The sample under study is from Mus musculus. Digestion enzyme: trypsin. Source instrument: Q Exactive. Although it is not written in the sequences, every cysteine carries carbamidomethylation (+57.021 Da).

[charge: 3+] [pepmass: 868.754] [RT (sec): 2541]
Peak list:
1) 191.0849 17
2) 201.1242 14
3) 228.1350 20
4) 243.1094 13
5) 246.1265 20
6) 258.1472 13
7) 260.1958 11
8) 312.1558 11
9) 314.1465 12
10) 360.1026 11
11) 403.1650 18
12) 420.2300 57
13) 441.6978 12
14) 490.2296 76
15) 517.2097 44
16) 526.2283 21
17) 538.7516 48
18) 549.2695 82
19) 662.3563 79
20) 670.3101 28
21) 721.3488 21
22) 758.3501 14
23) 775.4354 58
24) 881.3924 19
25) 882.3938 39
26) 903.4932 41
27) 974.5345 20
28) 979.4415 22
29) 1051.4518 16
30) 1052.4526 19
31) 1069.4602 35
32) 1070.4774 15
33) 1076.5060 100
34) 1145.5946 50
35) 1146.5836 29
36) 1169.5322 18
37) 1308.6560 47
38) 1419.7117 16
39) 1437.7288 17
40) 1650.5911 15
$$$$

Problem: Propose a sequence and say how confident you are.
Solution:
#1 SDIKNYCSTVQYGNAQIIECLK (confidence 99%)

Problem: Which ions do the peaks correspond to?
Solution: 201.1242 -> internal-TV, 228.1350 -> internal-VQ, 243.1094 -> internal-GNA, 260.1958 -> y2, 314.1465 -> internal-NAQ, 403.1650 -> internal-IEC, 420.2300 -> y3, 526.2283 -> b9-H2O++, 549.2695 -> y4, 662.3563 -> y5, 721.3488 -> b6, 775.4354 -> y6, 903.4932 -> y7, 974.5345 -> y8, 1051.4518 -> b9-H2O, 1052.4526 -> b9-H2O isotope, 1069.4602 -> b9, 1145.5946 -> y10, 1308.6560 -> y11

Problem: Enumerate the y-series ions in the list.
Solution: y2, y3, y4, y5, y6, y7, y8, y10 and y11.

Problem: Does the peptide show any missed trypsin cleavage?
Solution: The chain stayed uncut after K4, which makes 1.

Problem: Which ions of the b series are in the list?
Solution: b6 and b9.

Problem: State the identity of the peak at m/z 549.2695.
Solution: The signal at m/z 549.2695 is annotated y4: the last 4 residues (ECLK), charge 1+.